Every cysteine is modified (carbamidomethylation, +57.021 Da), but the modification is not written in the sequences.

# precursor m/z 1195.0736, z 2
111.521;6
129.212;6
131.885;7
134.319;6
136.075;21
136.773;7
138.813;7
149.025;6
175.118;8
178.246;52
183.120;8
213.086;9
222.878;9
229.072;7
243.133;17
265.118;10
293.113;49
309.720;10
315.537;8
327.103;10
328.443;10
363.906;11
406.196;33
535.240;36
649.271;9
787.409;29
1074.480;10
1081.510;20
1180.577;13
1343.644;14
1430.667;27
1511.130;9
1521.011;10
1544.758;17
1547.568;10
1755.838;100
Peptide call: YELEVPDLSYVYMPWISER 99%
Mods: none
Molecular formula: C112H161N23O33S
Order not shown by the fragments: Y1-E2, P6-L8, Y12-M13, P14-E18
Identified fragments: 136.08 (imm. Y), 175.12 (y_1), 213.09 (int(PD)), 243.13 (int(EL)), 265.12 (a_2), 293.11 (b_2), 406.20 (b_3), 535.24 (b_4), 787.41 (y_6), 1081.51 (y_8), 1180.58 (y_9), 1343.64 (y_10), 1430.67 (y_11), 1755.84 (y_14)

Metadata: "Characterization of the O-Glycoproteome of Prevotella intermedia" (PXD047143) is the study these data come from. Sample source (organism): Prevotella intermedia ATCC 25611 = DSM 20706. Experimental condition: strain: ATCC 25611. Protease used: trypsin. The mass spectrometer was Orbitrap Fusion Lumos.